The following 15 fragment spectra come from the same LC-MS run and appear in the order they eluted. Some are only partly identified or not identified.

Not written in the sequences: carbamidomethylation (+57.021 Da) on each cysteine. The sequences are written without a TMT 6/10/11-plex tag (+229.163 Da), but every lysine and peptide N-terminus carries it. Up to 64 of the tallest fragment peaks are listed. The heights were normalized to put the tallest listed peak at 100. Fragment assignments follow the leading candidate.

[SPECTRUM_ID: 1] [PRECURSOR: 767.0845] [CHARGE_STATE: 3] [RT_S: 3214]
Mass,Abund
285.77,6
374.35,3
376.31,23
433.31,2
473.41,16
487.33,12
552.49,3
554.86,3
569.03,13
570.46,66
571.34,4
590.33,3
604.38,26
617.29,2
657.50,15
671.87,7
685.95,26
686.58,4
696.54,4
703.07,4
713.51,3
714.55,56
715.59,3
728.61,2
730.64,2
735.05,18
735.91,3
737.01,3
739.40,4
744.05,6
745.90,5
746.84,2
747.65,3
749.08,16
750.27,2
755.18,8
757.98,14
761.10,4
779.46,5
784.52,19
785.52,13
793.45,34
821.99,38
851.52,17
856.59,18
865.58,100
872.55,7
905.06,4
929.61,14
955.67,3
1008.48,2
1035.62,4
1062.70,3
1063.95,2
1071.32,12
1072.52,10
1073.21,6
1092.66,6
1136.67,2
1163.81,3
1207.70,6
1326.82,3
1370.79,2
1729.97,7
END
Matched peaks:
285.77	y3^2
374.35	b2^2
376.31	y1
473.41	y2
487.33	b4^2
552.49	y3-18
569.03	b5^2
570.46	y3
571.34	y3 iso1
604.38	b6^2
657.50	y4
685.95	b7^2
696.54	y5-18
714.55	y5
715.59	y5 iso1
728.61	y12^2
747.65	b2
749.08	b9-18^2
757.98	b9^2
784.52	b10-18^2
785.52	y6
793.45	b10^2
821.99	b11^2
856.59	b12-18^2
865.58	b12^2
872.55	y7
905.06	b13-18^2
929.61	y8
1092.66	y9
1136.67	b5
1163.81	y10
1207.70	b6
1326.82	y11
1370.79	b7
1729.97	b12
Candidate peptides:
1. CKPEYAYGSAGSPPK (prob. 99%)

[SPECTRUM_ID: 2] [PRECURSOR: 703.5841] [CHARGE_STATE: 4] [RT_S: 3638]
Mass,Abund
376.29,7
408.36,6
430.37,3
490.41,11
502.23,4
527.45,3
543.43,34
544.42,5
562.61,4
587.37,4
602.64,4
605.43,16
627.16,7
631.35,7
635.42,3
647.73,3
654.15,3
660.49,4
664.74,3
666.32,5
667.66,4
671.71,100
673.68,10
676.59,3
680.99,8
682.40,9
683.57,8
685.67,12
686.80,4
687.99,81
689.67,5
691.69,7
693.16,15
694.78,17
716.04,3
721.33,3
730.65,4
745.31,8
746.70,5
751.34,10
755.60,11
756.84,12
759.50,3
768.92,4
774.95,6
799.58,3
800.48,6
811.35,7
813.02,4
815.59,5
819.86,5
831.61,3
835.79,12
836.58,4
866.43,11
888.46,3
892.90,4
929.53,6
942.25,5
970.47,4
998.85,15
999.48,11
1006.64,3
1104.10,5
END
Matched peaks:
376.29	y1
430.37	b2
490.41	y2
543.43	b3
544.42	b3 iso1
605.43	y3
671.71	y15^3
682.40	y10-18^2
800.48	b5
815.59	y5
929.53	b6
942.25	y14^2
998.85	b15^2
1006.64	y15^2
1104.10	b17^2
Candidate peptides:
1. AEIPCEDEQEQEHN(deam)GPLDNK (prob. 90%)

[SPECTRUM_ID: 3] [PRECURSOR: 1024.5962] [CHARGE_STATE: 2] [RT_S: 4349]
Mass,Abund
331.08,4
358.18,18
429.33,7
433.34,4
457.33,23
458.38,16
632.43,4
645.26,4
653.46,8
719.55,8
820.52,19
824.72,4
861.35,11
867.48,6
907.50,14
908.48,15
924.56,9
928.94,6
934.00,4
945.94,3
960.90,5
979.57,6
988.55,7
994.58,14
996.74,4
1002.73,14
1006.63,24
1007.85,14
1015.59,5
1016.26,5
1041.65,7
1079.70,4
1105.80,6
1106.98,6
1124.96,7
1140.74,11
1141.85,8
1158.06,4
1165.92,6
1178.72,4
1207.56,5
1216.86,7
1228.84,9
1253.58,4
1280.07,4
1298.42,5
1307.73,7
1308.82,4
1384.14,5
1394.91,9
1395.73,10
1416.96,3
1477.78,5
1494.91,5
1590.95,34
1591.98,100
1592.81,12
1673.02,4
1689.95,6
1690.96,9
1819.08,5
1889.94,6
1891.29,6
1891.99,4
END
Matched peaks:
358.18	b1
429.33	a2
433.34	y2
457.33	b2
632.43	y4
653.46	b4
719.55	y5
820.52	y6
907.50	y7
924.56	b7-18
988.55	y8-18
1006.63	y8
1041.65	b8
1105.80	y9
1140.74	b9
1141.85	b9 iso1
1307.73	y11
1308.82	y11 iso1
1394.91	y12
1395.73	y12 iso1
1590.95	y14
1673.02	y15-17
1689.95	y15
Candidate peptides:
1. QVPVSTTVVSTSQAGK selected as M+1 (prob. 99%)

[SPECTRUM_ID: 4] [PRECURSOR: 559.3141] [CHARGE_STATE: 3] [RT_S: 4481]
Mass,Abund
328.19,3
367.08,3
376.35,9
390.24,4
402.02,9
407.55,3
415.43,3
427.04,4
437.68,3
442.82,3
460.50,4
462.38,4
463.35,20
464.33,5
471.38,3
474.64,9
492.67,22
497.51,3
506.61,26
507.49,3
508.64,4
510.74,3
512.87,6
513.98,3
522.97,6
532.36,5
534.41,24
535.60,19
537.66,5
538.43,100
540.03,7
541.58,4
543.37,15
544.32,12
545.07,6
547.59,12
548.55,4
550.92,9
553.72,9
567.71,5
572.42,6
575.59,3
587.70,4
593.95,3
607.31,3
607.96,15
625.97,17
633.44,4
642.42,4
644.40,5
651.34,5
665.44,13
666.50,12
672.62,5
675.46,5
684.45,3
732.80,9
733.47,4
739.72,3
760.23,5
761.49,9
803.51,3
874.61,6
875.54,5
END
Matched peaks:
376.35	y1
402.02	y5^2
463.35	y2
464.33	y2 iso1
506.61	b7^2
534.41	y3
543.37	b3
553.72	parent-18^3
665.44	y4
803.51	b5
874.61	b6
Candidate peptides:
1. VVDLM(ox)AHMASK (prob. 90%)

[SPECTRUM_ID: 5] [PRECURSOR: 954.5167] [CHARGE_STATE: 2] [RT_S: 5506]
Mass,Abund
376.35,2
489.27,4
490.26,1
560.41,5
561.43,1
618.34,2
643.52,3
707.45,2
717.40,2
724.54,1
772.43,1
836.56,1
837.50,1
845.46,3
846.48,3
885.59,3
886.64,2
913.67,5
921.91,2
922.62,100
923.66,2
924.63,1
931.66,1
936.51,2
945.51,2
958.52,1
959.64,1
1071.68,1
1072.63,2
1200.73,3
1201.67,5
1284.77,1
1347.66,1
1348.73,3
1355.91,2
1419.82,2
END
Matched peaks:
376.35	y1
489.27	b3
490.26	b3 iso1
560.41	y3
561.43	y3 iso1
618.34	b4
707.45	y4
717.40	b5
845.46	b6
958.52	b7
1071.68	b8
1200.73	b9
1347.66	b10
Candidate peptides:
1. GSDEVQILEM(ox)PSK selected as M+1 (prob. 90%)

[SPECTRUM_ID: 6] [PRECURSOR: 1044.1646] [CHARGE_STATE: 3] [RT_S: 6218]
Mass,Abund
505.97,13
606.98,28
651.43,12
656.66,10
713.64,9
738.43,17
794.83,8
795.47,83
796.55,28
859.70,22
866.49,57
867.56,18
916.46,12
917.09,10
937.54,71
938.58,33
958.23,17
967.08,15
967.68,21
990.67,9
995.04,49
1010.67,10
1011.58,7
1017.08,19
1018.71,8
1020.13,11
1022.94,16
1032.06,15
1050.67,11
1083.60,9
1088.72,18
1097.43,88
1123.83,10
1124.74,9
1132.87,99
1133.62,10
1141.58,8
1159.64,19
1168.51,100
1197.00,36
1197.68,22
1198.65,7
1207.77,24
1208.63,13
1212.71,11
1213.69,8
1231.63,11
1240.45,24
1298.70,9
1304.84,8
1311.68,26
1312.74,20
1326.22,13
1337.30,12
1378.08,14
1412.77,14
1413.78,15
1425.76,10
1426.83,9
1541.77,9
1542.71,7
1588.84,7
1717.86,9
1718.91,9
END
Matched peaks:
505.97	b8^2
606.98	b10^2
651.43	y3
656.66	b11^2
713.64	b12^2
738.43	y4
794.83	b13^2
795.47	y5
796.55	y5 iso1
859.70	b14^2
866.49	y6
916.46	b15^2
937.54	y7
938.58	y7 iso1
958.23	b16-18^2
967.08	b16^2
995.04	y16^2
1010.67	b8
1011.58	b8 iso1
1050.67	y8
1097.43	b18^2
1123.83	b19-18^2
1132.87	b19^2
1141.58	b9
1168.51	b20^2
1197.00	b21^2
1197.68	y9
1198.65	y9 iso1
1212.71	b10
1213.69	b10 iso1
1240.45	b22^2
1298.70	y10
1311.68	b11
1312.74	b11 iso1
1378.08	b24^2
1412.77	y11
1425.76	b12
1426.83	b12 iso1
1541.77	y12
1542.71	y12 iso1
1588.84	b13
1717.86	b14
1718.91	b14 iso1
Candidate peptides:
1. GHAAEISDMAVNYENTM(ox)IAAGSCDK selected as M+1 (prob. 75%)
2. GHAAEISDMAVNYEN(deam)TM(ox)IAAGSCDK (prob. 20%)

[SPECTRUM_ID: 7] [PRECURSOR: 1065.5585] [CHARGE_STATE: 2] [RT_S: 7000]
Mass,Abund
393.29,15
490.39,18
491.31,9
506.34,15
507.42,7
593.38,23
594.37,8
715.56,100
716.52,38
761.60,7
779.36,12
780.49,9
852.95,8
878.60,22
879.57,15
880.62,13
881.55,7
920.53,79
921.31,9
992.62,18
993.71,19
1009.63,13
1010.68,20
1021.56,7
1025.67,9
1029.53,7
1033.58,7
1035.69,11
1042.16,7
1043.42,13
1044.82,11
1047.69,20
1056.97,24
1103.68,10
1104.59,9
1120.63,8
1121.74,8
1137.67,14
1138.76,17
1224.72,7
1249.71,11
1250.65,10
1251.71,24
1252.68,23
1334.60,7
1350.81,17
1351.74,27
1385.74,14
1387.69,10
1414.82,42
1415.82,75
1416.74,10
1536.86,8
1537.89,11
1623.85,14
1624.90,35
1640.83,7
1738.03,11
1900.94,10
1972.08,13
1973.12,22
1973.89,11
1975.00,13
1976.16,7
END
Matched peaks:
393.29	b1
490.39	y3
506.34	b2
507.42	b2 iso1
593.38	b3
594.37	b3 iso1
715.56	y5
716.52	y5 iso1
761.60	b4-18
779.36	b4
878.60	y6
879.57	y6 iso1
992.62	y7
1009.63	b6
1103.68	y8-17
1137.67	b7
1249.71	y9
1250.65	y9 iso1
1251.71	b8
1252.68	b8 iso1
1350.81	y10
1414.82	b9
1536.86	y11
1623.85	y12
Candidate peptides:
1. YISWTEQNYPQGGK selected as M+1 (prob. 75%)
2. YISWTEQN(deam)YPQGGK (prob. 15%)
3. YISWTEQNYPQ(deam)GGK (prob. 5%)

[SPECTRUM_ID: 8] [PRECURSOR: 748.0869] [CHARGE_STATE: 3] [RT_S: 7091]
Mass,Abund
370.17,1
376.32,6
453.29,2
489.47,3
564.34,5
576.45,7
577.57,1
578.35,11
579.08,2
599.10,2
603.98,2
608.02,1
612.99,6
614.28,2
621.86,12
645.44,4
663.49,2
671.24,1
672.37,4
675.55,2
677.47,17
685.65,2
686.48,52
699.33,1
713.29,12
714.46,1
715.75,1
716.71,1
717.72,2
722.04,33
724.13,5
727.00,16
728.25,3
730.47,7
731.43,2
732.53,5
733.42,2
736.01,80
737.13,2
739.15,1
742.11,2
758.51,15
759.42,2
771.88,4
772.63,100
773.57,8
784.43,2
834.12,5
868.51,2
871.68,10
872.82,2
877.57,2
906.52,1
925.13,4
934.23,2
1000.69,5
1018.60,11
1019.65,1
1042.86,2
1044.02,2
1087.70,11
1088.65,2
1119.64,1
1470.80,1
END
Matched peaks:
376.32	y1
489.47	y2
576.45	y3
577.57	y3 iso1
578.35	b9^2
621.86	b10^2
645.44	b5
675.55	y4
677.47	b11-18^2
686.48	b11^2
727.00	b12-18^2
730.47	a6
736.01	b12^2
742.11	parent-18^3
758.51	b6
759.42	b6 iso1
772.63	y5
773.57	y5 iso1
784.43	b13^2
834.12	b14^2
871.68	y6
872.82	y6 iso1
877.57	b15^2
925.13	b16-18^2
934.23	b16^2
1000.69	y7
1018.60	b8
1019.65	b8 iso1
1087.70	y8
1088.65	y8 iso1
1470.80	b12
Candidate peptides:
1. TAAS(fo)GIPYHSEVPVSLK (prob. 45%)
2. T(fo)AASGIPYHSEVPVSLK (prob. 40%)

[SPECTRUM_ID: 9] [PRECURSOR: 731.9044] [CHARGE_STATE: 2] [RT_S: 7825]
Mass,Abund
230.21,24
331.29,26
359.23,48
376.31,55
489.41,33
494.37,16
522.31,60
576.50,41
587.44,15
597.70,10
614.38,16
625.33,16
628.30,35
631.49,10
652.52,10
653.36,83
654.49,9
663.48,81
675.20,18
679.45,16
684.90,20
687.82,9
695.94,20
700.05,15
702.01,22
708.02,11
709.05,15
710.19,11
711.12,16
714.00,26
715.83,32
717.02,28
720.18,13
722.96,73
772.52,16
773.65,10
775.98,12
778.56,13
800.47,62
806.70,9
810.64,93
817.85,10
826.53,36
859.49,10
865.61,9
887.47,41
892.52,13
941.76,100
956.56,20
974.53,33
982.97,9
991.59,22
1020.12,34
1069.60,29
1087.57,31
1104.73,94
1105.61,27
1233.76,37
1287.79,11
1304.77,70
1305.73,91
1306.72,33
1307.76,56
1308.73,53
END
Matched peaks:
331.29	a1
359.23	b1
376.31	y1
489.41	y2
494.37	a2
522.31	b2
576.50	y3
625.33	a3
653.36	b3
654.49	b3 iso1
663.48	y4
722.96	parent-18^2
800.47	b4
810.64	y5
859.49	a5
887.47	b5
941.76	y6
956.56	b6-18
974.53	b6
1069.60	b7-18
1087.57	b7
1104.73	y7
1105.61	y7 iso1
Candidate peptides:
1. Q(deam)YMFSSLK (prob. 99%)

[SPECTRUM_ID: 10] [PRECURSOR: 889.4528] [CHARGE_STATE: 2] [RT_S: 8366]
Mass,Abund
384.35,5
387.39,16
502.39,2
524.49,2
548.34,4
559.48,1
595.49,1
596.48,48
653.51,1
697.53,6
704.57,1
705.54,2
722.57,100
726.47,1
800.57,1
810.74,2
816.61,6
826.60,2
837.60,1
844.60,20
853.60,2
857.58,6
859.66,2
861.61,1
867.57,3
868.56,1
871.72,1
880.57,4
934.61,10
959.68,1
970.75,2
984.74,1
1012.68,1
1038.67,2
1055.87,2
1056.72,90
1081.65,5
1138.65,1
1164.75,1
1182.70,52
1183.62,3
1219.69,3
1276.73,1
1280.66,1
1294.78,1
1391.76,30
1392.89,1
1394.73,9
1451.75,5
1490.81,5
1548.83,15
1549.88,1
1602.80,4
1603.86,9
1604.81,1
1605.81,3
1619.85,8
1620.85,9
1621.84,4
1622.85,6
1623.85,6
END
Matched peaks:
384.35	b2
387.39	y3
502.39	y4
559.48	y5
596.48	b4
697.53	b5
705.54	y6-17
722.57	y6
816.61	a6
844.60	b6
880.57	parent-18^2
934.61	y8
1038.67	b8-18
1056.72	b8
1081.65	y9
1182.70	y10
1183.62	y10 iso1
1219.69	b9
1276.73	b10
1391.76	b11
1392.89	b11 iso1
1394.73	y12
1451.75	y13
1490.81	b12
1603.86	b13
1604.81	b13 iso1
Candidate peptides:
1. PGPDTFPDYGDVLR (prob. 99%)

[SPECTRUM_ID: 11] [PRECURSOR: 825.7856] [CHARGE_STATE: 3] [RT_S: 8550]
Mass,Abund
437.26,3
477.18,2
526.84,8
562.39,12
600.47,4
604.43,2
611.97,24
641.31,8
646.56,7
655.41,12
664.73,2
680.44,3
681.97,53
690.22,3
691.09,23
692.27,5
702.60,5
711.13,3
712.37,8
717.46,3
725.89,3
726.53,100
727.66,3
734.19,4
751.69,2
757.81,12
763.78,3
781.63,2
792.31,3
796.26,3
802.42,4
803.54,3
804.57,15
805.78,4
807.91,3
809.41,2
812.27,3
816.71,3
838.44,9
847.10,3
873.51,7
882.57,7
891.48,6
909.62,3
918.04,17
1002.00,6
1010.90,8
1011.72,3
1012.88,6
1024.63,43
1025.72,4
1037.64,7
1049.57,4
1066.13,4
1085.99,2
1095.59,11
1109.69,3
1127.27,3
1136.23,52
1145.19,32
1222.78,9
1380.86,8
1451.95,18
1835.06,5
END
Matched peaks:
562.39	b11^2
600.47	b4
611.97	b12^2
641.31	y8
655.41	b13^2
681.97	b14-18^2
691.09	b14^2
712.37	y9
717.46	b15-18^2
726.53	b15^2
838.44	b18-18^2 or b18-17^2
847.10	b18^2
873.51	b19-18^2
882.57	b8
918.04	b20^2
1002.00	b22^2
1024.63	y13
1025.72	y13 iso1
1037.64	b23^2
1066.13	b24^2
1095.59	y14
1109.69	b25^2
1136.23	b26-18^2
1145.19	b26^2
1222.78	b12
1380.86	b14
1451.95	b15
1835.06	b20
Candidate peptides:
1. LASVPAGGAVAVSAAPGSAAPAAGSAPA (prob. 90%)

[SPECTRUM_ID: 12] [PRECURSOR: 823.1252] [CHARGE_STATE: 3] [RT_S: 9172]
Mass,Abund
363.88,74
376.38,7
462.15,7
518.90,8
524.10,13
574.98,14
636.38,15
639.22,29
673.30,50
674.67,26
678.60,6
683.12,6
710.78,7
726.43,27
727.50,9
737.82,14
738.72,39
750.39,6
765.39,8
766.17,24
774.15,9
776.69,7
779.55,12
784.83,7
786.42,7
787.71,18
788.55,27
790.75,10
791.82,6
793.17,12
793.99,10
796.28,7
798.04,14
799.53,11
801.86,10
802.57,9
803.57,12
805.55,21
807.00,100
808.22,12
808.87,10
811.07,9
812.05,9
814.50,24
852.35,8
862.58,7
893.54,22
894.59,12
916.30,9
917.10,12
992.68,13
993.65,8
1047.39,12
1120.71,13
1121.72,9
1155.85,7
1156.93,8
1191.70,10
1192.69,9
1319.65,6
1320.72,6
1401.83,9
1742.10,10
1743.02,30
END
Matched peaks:
363.88	b5^2
462.15	b7^2
574.98	b9^2
636.38	y6
639.22	b10^2
674.67	b11^2
726.43	b5
727.50	b5 iso1
738.72	b12^2
765.39	y7
805.55	b6-18
852.35	b14^2
862.58	y16-18^2
893.54	y8
894.59	y8 iso1
992.68	y9
993.65	y9 iso1
1047.39	b18^2
1120.71	y10
1121.72	y10 iso1
1191.70	y11
1192.69	y11 iso1
1319.65	y12
1742.10	y16
Candidate peptides:
1. RGPADPVLLQAQVQEGFGSLR (prob. 99%)

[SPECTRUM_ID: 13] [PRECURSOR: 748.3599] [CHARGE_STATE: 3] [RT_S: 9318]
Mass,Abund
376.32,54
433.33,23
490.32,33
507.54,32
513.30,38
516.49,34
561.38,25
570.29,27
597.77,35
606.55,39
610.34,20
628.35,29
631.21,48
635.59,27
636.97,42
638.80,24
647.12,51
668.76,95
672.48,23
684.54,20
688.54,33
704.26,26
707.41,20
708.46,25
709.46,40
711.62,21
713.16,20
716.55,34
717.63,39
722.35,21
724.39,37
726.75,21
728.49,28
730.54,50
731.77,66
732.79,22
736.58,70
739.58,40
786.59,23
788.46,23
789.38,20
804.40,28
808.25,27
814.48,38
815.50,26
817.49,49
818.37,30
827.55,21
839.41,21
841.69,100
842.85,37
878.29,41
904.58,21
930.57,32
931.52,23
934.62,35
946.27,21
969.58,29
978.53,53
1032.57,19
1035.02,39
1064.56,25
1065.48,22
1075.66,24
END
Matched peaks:
513.30	y5
606.55	y10^2
610.34	y6-18
628.35	y6
688.54	b4
808.25	b11^2
814.48	y7
817.49	b5
818.37	b5 iso1
930.57	b6
931.52	b6 iso1
1064.56	y9
Candidate peptides:
1. SEEIEITFSYWDGSGHR selected as M+1 (prob. 75%)

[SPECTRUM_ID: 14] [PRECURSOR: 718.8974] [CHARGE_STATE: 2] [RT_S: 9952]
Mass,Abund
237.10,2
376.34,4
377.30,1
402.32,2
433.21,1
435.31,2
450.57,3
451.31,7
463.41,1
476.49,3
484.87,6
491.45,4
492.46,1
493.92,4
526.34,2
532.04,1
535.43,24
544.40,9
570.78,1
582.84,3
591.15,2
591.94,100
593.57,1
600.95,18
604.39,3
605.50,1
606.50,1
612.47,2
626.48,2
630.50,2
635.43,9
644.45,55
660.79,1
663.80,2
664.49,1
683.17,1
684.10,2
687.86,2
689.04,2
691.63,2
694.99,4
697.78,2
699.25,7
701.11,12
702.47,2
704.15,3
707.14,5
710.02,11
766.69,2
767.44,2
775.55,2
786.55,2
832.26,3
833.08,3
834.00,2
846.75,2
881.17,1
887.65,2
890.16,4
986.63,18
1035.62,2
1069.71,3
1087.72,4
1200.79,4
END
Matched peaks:
402.32	b2
451.31	y4
612.47	b4
710.02	parent-18^2
786.55	b6
887.65	b7
986.63	b8
1069.71	b9-18
1087.72	b9
1200.79	b10
Candidate peptides:
1. ATPLSSTVTLSM (prob. 90%)

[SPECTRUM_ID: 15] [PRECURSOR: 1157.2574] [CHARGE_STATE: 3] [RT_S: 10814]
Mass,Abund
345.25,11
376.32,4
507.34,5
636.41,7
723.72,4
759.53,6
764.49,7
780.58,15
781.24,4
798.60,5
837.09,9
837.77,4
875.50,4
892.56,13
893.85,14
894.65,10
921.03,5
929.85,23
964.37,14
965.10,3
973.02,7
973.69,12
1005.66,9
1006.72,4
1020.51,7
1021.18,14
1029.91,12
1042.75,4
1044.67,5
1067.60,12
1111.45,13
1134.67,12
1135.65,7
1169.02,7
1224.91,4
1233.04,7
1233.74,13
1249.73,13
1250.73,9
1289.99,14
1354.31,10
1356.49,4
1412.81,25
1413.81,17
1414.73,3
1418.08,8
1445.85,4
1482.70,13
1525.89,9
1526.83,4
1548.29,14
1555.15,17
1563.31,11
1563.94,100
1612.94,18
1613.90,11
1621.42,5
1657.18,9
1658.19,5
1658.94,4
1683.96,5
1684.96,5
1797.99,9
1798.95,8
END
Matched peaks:
345.25	b1
376.32	y1
507.34	y2
636.41	y3
759.53	b3
764.49	y4
780.58	b10^2
837.09	b11^2
875.50	y5-17
892.56	y5
893.85	b12^2
929.85	b13^2
973.02	b14^2
1005.66	y6
1006.72	y6 iso1
1020.51	b15-18^2
1029.91	b15^2
1042.75	y23^3
1111.45	b16^2
1134.67	y7
1135.65	y7 iso1
1233.04	b18^2
1249.73	y8
1250.73	y8 iso1
1289.99	b19^2
1356.49	y21^2
1412.81	y9
1413.81	y9 iso1
1418.08	b21^2
1445.85	b9
1482.70	b22^2
1525.89	y10
1526.83	y10 iso1
1563.31	y23^2
1612.94	y11
1613.90	y11 iso1
1683.96	y12
1684.96	y12 iso1
1797.99	y13
1798.95	y13 iso1
Candidate peptides:
1. N(deam)GKPENNTMNINASIYDEIQQEMK (prob. 95%)

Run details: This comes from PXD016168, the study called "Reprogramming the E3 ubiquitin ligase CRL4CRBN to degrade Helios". The sample analysed here came from Homo sapiens. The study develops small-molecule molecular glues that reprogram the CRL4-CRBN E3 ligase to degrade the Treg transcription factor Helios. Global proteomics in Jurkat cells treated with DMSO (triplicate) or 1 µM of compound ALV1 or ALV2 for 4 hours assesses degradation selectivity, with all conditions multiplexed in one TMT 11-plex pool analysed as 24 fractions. Sample details: run type: fraction series; strain: Jurkat; material: cells; health: T-cell acute lymphoblastic leukemia cell line; time: 4 hours; tmt channels: vehicle (DMSO) x3, ALV1 1 µM, ALV2 1 µM; fraction: 21. The proteins had been digested by trypsin. Spectra from Orbitrap Fusion Lumos, fragmentation method CID. Fragments were measured at unit resolution, so match them within 0.5 m/z.